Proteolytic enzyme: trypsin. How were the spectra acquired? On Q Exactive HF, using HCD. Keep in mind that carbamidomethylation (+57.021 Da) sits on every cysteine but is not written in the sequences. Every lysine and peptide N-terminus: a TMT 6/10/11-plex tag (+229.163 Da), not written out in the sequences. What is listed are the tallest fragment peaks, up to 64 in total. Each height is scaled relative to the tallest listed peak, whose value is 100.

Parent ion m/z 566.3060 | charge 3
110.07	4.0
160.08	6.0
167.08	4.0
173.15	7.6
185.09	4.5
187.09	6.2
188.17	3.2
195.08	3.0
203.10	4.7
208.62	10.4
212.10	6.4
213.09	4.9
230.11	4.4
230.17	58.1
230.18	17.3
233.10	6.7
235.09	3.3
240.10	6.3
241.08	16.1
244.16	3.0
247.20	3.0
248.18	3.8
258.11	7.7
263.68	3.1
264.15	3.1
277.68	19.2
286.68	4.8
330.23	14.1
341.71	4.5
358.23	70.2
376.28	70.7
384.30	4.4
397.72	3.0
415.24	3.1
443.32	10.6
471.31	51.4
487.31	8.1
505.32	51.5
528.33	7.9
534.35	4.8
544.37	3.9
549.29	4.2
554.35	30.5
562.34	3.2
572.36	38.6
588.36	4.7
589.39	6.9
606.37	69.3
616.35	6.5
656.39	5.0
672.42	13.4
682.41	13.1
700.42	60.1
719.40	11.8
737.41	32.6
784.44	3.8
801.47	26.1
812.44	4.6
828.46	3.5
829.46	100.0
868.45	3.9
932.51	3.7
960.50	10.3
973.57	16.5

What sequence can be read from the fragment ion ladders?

The precursor sits at m/z 566.3060 with charge 3+, so the neutral mass is 1695.896 Da.

The y series is read from the C-terminus and starts from water plus a proton (19.018):
y1 376.28: +357.26 = K(+229.16)
y2 505.32: +129.04 = E
y3 606.37: +101.05 = T
y4 737.41: +131.04 = M
y5 868.45: +131.04 = M
Subtracting the last y ion from MH+: 828.45 = a stretch that the mass alone does not identify

From the N-terminus, the b series, with one proton (1.007) as its origin:
b1 358.23: +357.22 = Q with the terminal +229.16
b2 471.31: +113.08 = L/I
b3 572.36: +101.05 = T
b4 700.42: +128.06 = Q
b5 829.46: +129.04 = E
b6 960.50: +131.04 = M

QLTQEMMTEK, calculated mass 1695.894 Da, is the peptide that was matched. The masses do not tell L from I, so that choice is not read from the ladders.

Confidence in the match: 0.99
Interpreted peaks: 212.10 (internal-TQ-H2O), 230.11 (internal-TQ), 230.17 (cleaved tag), 233.10 (internal-MT), 240.10 (internal-QE-H2O), 244.16 (y2-H2O^2+), 258.11 (internal-QE), 330.23 (a1), 358.23 (b1), 376.28 (y1), 443.32 (a2), 471.31 (b2), 487.31 (y2-H2O), 505.32 (y2), 544.37 (a3), 554.35 (b3-H2O), 572.36 (b3), 588.36 (y3-H2O), 606.37 (y3), 672.42 (a4), 682.41 (b4-H2O), 700.42 (b4), 719.40 (y4-H2O), 737.41 (y4), 801.47 (a5), 812.44 (b5-NH3), 829.46 (b5), 868.45 (y5), 932.51 (a6), 960.50 (b6)